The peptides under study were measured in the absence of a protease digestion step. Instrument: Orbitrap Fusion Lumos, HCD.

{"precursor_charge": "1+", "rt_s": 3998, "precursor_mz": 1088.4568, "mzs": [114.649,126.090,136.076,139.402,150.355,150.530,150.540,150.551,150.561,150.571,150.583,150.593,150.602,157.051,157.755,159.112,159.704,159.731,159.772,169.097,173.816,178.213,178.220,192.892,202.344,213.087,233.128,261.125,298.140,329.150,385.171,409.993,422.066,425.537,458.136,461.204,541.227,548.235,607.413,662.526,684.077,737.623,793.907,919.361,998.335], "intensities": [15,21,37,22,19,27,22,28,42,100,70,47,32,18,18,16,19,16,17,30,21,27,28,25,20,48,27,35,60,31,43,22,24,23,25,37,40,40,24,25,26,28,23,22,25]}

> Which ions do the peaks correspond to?
y2 = 329.150, y4 = 541.227, b2 = 261.125, b4 = 461.204, b5 = 548.235, a2 = 233.128, imm(Y) = 136.076

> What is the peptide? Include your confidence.
- YPAESPDYF (0.98)

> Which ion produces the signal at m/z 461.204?
The signal at m/z 461.204 corresponds to b4, namely the first 4 residues (YPAE), charge 1+.

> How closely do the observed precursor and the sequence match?
Computed m/z 1088.4571, giving -0.3 ppm error.

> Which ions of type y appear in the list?
y2 and y4.

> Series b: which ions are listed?
b2, b4 and b5.